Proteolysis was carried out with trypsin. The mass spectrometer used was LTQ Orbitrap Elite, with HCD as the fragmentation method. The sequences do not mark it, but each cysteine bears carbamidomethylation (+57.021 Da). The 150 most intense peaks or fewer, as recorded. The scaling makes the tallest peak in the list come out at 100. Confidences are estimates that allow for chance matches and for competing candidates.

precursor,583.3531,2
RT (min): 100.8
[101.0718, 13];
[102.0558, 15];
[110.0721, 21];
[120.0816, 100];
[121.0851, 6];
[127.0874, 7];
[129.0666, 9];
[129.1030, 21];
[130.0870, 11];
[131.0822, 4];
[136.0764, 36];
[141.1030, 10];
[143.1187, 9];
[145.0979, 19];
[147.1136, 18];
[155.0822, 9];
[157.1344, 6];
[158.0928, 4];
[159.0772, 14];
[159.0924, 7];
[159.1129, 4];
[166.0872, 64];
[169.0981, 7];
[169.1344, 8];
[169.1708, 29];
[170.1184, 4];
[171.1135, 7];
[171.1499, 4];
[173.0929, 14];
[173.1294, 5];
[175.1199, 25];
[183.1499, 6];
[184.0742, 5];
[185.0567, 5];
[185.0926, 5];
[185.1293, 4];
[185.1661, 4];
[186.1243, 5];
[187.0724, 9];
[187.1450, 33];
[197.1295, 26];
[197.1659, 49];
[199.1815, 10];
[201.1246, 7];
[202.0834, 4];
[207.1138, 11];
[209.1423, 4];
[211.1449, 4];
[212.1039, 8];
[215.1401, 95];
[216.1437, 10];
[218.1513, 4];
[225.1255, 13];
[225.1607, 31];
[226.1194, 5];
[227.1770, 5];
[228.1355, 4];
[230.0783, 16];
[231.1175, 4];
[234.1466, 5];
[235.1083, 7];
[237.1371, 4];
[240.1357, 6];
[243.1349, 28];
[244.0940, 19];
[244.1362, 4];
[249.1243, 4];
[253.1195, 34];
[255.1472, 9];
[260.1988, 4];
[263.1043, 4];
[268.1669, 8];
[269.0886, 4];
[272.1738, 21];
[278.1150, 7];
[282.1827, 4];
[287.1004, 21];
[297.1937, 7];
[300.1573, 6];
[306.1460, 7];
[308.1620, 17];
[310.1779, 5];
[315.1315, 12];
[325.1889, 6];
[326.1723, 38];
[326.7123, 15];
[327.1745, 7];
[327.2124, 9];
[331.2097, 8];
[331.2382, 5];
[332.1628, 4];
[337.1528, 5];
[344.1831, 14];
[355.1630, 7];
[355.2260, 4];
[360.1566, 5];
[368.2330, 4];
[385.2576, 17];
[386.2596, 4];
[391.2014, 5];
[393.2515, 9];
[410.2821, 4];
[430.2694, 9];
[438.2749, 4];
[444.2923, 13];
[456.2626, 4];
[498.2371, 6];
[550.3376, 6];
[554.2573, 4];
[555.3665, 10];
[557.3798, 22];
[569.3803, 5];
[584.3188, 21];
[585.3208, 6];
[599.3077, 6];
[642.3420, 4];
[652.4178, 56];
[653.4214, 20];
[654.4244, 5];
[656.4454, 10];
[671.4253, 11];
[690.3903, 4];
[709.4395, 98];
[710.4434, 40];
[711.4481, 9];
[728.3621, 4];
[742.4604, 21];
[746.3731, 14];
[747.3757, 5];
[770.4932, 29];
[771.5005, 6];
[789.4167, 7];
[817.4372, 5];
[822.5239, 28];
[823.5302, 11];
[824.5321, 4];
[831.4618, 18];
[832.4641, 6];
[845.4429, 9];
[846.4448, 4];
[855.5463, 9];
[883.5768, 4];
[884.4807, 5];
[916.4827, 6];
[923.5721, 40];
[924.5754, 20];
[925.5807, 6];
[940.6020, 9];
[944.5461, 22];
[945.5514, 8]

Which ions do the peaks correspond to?
175.1199: y1
272.1738: y2
385.2576: y3
555.3665: y5
652.4178: y6
326.7123: y6++
709.4395: y7
355.2260: y7++
822.5239: y8
923.5721: y9
243.1349: b2
344.1831: b3
158.0928: y1-NH3
255.1472: y2-NH3
368.2330: y3-NH3
225.1255: b2-H2O
326.1723: b3-H2O
102.0558: a1
215.1401: a2
212.1039: GPG internal
268.1669: LGP internal
325.1889: LGPG internal
216.1437: a2 13C
244.1362: b2 13C
327.1745: b3-H2O 13C
327.2124: y6++ 13C
386.2596: y3 13C
653.4214: y6 13C
654.4244: y6 13C2
710.4434: y7 13C
711.4481: y7 13C2
823.5302: y8 13C
824.5321: y8 13C2
924.5754: y9 13C
925.5807: y9 13C2

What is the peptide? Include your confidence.
EITLGPGILPR (confident)